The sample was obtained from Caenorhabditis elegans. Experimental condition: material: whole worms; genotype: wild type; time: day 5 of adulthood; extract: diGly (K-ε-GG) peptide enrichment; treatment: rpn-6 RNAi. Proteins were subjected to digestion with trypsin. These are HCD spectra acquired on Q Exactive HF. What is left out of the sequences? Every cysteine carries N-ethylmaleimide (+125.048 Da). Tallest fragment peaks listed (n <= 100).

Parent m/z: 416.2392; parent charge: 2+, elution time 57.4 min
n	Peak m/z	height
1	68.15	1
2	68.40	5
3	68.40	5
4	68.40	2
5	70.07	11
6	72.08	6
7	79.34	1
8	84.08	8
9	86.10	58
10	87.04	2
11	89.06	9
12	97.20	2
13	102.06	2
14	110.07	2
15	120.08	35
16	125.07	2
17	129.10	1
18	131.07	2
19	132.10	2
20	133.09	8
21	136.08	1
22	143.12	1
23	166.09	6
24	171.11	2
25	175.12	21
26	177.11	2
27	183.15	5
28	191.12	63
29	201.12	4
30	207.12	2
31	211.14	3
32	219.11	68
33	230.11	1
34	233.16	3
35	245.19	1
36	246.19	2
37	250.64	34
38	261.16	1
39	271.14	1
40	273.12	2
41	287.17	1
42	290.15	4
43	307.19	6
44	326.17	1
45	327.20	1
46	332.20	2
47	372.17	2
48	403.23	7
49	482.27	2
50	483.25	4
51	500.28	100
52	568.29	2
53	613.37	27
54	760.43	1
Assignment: AFLPIDR
Confidence: 0.99
Modified residues: none
Molecular formula: C39H62N10O10
Calculated mass: 830.4650 Da
Error: -1.4 ppm
Backbone bonds with an ion: 6 of 6
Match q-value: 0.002
Observed mass: 830.464 Da
Specificity: one end was not made by the enzyme
Order taken from the database: none
Matched peaks:
| m/z | ion |
|---|---|
| 70.07 | imm P |
| 86.10 | imm L/I |
| 120.08 | imm F |
| 175.12 | y1 |
| 183.15 | int LP-CO |
| 191.12 | a2 |
| 211.14 | int LP |
| 219.11 | b2 |
| 233.16 | int FL-CO |
| 250.64 | y4²⁺ |
| 261.16 | int FL |
| 273.12 | y2-NH3 |
| 290.15 | y2 |
| 307.19 | y5²⁺ |
| 326.17 | int PID |
| 332.20 | b3 |
| 403.23 | y3 |
| 482.27 | y4-H2O |
| 483.25 | y4-NH3 |
| 500.28 | y4 |
| 613.37 | y5 |
| 760.43 | y6 |